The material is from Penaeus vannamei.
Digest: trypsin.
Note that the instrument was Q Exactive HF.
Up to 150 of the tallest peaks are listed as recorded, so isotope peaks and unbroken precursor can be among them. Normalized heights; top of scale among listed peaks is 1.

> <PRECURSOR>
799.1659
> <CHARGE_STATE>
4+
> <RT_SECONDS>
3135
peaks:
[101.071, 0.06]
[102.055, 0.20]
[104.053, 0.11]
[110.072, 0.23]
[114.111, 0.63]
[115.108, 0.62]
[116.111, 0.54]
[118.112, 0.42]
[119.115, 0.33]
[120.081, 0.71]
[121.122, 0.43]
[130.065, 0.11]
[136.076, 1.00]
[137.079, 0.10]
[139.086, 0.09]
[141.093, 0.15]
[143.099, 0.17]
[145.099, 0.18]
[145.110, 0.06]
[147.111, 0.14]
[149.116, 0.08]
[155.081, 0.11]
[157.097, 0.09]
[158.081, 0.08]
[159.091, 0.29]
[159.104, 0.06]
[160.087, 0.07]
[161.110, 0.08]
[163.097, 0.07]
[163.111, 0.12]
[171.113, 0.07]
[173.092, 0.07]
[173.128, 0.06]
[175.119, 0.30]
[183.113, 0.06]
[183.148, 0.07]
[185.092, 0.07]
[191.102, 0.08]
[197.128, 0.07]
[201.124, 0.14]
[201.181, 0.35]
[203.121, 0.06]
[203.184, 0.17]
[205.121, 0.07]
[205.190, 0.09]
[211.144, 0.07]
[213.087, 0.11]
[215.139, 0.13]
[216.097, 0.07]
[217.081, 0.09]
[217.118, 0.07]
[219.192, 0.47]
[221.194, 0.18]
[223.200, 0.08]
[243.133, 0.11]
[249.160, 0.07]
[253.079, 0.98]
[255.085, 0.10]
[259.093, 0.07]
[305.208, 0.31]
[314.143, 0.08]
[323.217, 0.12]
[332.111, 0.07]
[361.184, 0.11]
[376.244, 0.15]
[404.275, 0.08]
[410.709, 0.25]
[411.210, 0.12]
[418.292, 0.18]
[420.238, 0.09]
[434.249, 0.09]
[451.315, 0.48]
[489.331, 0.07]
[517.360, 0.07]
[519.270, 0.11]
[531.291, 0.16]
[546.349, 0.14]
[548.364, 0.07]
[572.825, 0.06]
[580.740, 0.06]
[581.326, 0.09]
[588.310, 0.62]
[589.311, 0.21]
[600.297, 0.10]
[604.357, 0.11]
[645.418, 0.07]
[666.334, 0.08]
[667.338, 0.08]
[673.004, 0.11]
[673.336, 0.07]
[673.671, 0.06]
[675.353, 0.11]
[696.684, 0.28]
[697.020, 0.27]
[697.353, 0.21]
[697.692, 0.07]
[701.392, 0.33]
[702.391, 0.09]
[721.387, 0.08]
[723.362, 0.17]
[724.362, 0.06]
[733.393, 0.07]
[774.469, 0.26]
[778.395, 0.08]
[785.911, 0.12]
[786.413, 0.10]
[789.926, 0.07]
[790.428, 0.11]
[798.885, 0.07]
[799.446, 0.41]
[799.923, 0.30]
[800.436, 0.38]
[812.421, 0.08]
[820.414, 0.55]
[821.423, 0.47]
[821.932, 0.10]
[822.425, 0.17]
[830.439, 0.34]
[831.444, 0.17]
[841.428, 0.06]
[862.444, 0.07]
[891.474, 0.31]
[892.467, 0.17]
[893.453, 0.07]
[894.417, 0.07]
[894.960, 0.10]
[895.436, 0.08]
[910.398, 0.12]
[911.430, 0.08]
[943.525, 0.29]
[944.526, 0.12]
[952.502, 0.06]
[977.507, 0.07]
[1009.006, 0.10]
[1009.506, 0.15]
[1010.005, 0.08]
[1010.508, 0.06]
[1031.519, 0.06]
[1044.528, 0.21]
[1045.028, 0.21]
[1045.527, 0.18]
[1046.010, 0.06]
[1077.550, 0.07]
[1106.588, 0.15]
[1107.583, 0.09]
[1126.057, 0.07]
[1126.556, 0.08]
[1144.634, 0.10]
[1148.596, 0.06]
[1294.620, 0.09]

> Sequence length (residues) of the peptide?
23 residues long.

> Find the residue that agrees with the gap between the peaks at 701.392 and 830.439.
They sit 129.047 apart, and that matches glutamate (E) (residue mass 129.043).

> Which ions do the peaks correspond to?
y1 175.119, y3 361.184, y5 531.291, y6 588.310, y7 701.392, y8 830.439, y9 943.525, y10 1106.588, y15²⁺ 812.421, b1 376.244, b2 489.331, b3 604.357, b4 733.393, b5 862.444, b7²⁺ 721.387, b8²⁺ 785.911, b10²⁺ 894.960, b12²⁺ 1009.006, b13²⁺ 1044.528, b14²⁺ 1126.057, imm(E) 102.055, imm(M) 104.053, imm(Y) 136.076, tag reporter 114.111, tag reporter 115.108, tag reporter 116.111, tag reporter 118.112, tag reporter 119.115, tag reporter 121.122, imm(Y) M+1 137.079, y6 M+1 589.311, y7 M+1 702.391, b8²⁺ M+1 786.413, y8 M+1 831.444, y9 M+1 944.526, b12²⁺ M+1 1009.506, b12²⁺ M+2 1010.005, b12²⁺ M+3 1010.508, b13²⁺ M+1 1045.028, b13²⁺ M+2 1045.527, y10 M+1 1107.583, b14²⁺ M+1 1126.556

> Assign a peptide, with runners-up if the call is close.
[iTRAQ8plex]-ALDEEM[Oxidation]K[iTRAQ8plex]EAFNNAYLELGGLGER
Confidence: almost certain

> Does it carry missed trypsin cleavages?
Missed cleavage count: 1; located after K7.

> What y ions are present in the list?
y1, y3, y5, y6, y7, y8, y9, y10 and y15.